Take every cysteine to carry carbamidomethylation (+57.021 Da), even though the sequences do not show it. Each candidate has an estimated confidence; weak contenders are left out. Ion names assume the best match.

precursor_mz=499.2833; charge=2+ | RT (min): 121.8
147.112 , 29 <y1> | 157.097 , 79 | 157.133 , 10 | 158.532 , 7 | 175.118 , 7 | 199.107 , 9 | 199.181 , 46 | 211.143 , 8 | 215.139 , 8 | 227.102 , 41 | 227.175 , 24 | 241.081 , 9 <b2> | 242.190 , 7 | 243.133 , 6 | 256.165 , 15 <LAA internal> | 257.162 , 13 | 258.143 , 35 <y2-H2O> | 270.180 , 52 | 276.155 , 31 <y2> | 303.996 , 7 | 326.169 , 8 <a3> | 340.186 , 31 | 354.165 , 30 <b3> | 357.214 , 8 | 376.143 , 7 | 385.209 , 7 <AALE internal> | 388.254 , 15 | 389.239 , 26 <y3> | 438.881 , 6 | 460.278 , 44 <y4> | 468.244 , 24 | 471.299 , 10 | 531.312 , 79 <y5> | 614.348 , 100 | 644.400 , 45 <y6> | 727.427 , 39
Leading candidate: [Gln->pyro-Glu]-QEILAALEK
Confidence: almost certain, 99%
Monoisotopic mass: 996.5492 Da; Mass error: +2.9 ppm; Intensity explained: 39%; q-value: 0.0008; From protein: Prosaposin (PSAP, P07602); Taxon: Homo sapiens

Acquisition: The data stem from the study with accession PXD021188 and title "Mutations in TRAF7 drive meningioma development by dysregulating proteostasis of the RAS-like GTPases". This one is from Homo sapiens. The sample: material: primary meningeal cells; extract: tryptic digest, total proteome. Cleavage enzyme: trypsin. MS used: Q Exactive HF.